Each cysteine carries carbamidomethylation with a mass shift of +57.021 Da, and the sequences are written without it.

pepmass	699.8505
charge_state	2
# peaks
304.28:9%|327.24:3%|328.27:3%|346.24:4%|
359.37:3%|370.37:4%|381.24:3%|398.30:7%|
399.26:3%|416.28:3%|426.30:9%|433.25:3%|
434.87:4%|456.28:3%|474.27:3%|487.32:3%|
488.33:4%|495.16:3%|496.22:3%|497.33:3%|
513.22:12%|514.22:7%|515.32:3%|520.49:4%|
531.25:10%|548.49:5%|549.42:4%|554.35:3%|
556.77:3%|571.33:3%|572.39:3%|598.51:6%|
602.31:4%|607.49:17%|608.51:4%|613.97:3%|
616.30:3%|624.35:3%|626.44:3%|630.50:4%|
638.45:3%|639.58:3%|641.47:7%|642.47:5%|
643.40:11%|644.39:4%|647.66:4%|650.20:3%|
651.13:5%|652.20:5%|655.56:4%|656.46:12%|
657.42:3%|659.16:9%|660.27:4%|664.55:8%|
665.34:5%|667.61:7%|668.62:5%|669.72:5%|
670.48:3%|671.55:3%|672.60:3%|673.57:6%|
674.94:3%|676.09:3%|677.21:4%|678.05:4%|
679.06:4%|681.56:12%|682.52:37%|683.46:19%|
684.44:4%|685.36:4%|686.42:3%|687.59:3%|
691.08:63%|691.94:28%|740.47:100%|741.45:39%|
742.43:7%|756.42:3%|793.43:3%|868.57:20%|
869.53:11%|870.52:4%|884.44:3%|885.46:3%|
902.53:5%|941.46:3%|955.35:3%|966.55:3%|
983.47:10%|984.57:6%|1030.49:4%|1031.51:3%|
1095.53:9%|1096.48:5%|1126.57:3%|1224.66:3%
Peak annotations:
| m/z | ion |
|---|---|
| 304.28 | y2 +ER |
| 433.25 | y3 +E |
| 643.40 | y5 +PL |
| 740.47 | y6 +P |
| 868.57 | y7 +K |
| 983.47 | y8 +D |
| 607.49 | y10(2+) +TE |
| 531.25 | b5 |
| 756.42 | b7 +KP |
| 1095.53 | b10 +PLE |
| 1224.66 | b11 +E |
| 398.30 | b4-H2O |
| 513.22 | b5-H2O |
| 691.08 | p-H2O(2+) |
| 644.39 | y5 13C |
| 741.45 | y6 13C |
| 869.53 | y7 13C |
| 984.57 | y8 13C |
| 1096.48 | b10 13C |
Rank 1: ANTEDKPPLEER
Confidence: fairly high
Competing matches: none in contention
Theoretical neutral mass: 1397.6787 Da
Matched intensity: 46%
Bonds covered: 8 of 11
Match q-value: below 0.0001
Residues the ladder does not order: A1-N2, T3-E4, P8-L9

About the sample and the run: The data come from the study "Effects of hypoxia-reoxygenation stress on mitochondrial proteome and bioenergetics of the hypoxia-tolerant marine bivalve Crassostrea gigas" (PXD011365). The sample material stems from Magallana gigas. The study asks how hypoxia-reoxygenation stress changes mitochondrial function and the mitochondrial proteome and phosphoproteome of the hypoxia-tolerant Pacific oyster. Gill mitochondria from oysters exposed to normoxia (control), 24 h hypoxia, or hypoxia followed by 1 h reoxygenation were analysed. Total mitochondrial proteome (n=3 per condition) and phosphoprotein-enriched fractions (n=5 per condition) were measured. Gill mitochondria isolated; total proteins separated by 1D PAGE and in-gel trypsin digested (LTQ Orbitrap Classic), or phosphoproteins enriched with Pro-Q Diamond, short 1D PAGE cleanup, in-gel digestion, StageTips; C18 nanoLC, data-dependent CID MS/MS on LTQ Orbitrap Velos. Sample conditions: material: gill mitochondria; extract: phosphoprotein-enriched mitochondrial proteins. The enzyme used for digestion was trypsin. Expect fragment mass errors of up to 0.5 m/z.